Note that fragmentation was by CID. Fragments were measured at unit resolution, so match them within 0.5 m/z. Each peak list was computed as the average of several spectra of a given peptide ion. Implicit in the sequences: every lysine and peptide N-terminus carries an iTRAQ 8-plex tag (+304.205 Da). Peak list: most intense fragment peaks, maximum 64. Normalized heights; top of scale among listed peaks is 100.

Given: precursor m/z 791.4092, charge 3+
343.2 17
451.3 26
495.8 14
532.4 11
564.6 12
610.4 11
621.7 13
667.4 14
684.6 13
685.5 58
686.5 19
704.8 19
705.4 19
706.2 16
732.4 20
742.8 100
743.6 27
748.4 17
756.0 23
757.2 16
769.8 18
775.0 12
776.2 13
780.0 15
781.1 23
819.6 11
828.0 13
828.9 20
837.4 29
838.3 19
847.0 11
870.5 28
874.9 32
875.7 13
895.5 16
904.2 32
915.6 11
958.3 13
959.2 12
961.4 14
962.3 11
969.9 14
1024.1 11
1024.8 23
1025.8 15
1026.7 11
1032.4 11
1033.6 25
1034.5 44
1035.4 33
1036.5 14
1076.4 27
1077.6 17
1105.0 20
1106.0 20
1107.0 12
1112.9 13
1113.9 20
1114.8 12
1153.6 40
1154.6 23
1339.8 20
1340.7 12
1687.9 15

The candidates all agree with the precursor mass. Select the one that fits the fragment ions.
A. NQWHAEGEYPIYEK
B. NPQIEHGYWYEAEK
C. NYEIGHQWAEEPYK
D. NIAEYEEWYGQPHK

Option: D; peptide: NIAEYEEWYGQPHK.

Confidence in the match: 99%
Annotation: b9-H2O++ 742.8, y3 685.5, b7 1153.6, y5 870.5, y1 451.3, y6 1033.6, b7 13C 1154.6, b4 732.4, b8 1339.8, y3 13C 686.5, y3++ 343.2, b5 895.5, b11 1687.9, b13++ 961.4, y3-H2O 667.4, b8 13C 1340.7, b2 532.4, y7++ 610.4